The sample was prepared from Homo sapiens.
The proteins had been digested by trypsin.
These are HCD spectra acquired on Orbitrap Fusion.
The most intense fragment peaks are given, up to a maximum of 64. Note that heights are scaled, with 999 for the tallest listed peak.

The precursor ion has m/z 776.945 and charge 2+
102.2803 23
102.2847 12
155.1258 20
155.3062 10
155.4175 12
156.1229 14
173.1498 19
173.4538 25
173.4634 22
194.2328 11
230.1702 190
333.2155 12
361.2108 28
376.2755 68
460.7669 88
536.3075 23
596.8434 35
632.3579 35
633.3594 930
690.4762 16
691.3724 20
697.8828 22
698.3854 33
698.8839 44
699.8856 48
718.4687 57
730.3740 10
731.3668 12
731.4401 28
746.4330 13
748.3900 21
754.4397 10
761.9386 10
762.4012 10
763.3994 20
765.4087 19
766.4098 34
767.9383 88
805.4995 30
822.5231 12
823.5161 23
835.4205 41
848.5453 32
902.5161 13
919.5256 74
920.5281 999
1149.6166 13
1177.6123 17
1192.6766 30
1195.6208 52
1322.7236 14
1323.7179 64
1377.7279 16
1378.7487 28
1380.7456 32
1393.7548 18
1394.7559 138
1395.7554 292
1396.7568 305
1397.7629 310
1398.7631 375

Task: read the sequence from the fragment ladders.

Precursor m/z 776.945, charge 2+, neutral mass 1551.875 Da.

y series from the C-terminal end, starting value H2O + H+ (19.018):
y1 376.2755: +357.2577 = K(+229.16)
y2 536.3075: +160.0320 = C(+57.02)
y3 633.3594: +97.0519 = P
y4 748.3900: +115.0306 = D
y5 835.4205: +87.0305 = S
y6 1192.6766: +357.2561 = K(+229.16)
Subtracting the last y ion from MH+: 360.21 = M with the terminal +229.16

b series | from N-terminus | start H+ (1.007):
b1 361.2108: +360.2035 = M with the terminal +229.16
b2 718.4687: +357.2579 = K(+229.16)
b3 805.4995: +87.0308 = S
b4 920.5281: +115.0286 = D
b6 1177.6123: +257.0842 = maybe C(+57.02) + P, or E + Q; order not shown
Last b ion to whole peptide (MH+, less water): 357.26 = K(+229.16)

[+229.1629]-MK[+229.1629]SDPC[+57.0215]K[+229.1629], calculated mass 1551.872 Da, is the peptide that was matched.

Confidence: 0.99
Annotation: 376.28 = y1 +K[+229.1629]; 536.31 = y2 +C[+57.0215]; 633.36 = y3 +P; 748.39 = y4 +D; 835.42 = y5 +S; 1192.68 = y6 +K[+229.1629]; 596.84 = y6(2+); 361.21 = b1 +[+229.1629]-M; 718.47 = b2 +K[+229.1629]; 805.50 = b3 +S; 920.53 = b4 +D; 460.77 = b4(2+); 1177.61 = b6 +PC[+57.0215]; 730.37 = y4-18; 731.37 = y4-17; 902.52 = b4-18; 333.22 = a1; 690.48 = a2; 1149.62 = a6; 767.94 = p-18(2+); 230.17 = tag ion